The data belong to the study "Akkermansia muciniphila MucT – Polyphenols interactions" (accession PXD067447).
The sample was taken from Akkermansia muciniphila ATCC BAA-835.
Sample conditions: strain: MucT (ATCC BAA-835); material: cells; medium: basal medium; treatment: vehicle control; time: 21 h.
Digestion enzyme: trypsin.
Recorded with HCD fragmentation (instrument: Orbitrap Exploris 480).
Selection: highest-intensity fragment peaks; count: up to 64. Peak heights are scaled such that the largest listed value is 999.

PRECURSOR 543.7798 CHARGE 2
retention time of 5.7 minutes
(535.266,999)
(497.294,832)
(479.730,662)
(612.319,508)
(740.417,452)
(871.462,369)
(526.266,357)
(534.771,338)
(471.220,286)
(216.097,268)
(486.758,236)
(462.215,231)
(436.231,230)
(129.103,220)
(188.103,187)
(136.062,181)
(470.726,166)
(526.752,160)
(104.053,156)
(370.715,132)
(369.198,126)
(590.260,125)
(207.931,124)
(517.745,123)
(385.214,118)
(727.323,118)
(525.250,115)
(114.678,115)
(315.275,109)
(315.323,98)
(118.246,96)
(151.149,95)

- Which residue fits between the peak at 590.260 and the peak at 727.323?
  Observed 137.063, residue mass 137.059, matched to histidine (H).

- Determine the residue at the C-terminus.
  K (lysine).

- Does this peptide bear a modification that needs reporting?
  No modification to report.

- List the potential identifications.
  NTMKDHGRK (confident)

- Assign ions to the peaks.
  535.266: parent-NH3++, 497.294: y4+, 612.319: y5+, 740.417: y6+, 871.462: y7+, 534.771: parent-H2O++, 216.097: b2+, 486.758: y8++, 462.215: b8-NH3++, 436.231: y7++, 129.103: y1-H2O+, 188.103: a2+, 470.726: b8++, 104.053: immonium M, 370.715: y6++, 590.260: b5+, 727.323: b6+

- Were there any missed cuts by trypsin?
  The count is 2, after K4 and R8.